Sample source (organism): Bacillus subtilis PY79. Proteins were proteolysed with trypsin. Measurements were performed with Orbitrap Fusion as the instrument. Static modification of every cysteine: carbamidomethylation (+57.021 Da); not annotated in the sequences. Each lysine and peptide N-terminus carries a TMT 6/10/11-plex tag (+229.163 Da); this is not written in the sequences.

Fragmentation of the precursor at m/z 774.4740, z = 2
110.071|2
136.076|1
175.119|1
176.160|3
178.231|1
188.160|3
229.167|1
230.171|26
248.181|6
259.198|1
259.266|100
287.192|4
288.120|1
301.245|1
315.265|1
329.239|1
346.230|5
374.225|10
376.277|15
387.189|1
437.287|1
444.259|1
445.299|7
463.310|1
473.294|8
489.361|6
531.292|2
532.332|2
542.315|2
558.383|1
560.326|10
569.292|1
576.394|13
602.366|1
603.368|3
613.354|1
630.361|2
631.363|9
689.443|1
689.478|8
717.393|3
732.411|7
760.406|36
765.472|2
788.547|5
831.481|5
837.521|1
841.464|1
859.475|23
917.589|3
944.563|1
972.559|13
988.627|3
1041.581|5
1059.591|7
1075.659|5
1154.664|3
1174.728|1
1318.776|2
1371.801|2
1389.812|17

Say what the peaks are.
230.17 tag ion, 259.20 a1, 287.19 b1, 288.12 internal SAE, 346.23 a2, 374.23 b2, 376.28 y1, 387.19 internal VSAE, 445.30 a3, 473.29 b3, 489.36 y2, 532.33 a4, 542.32 b4-H2O, 558.38 y3-H2O, 560.33 b4, 576.39 y3, 603.37 a5, 613.35 b5-H2O, 631.36 b5, 689.48 y4, 732.41 a6, 760.41 b6, 765.47 prec-H2O++, 788.55 y5, 831.48 a7, 841.46 b7-H2O, 859.48 b7, 917.59 y6, 944.56 a8, 972.56 b8, 988.63 y7, 1041.58 b9-H2O, 1059.59 b9, 1075.66 y8, 1154.66 b10-H2O, 1174.73 y9

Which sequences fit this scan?
GSVSAEVISLK (0.99)

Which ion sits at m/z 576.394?
Ion: y3. m/z: 576.394. Corresponds to the last 3 residues (SLK), charge 1+.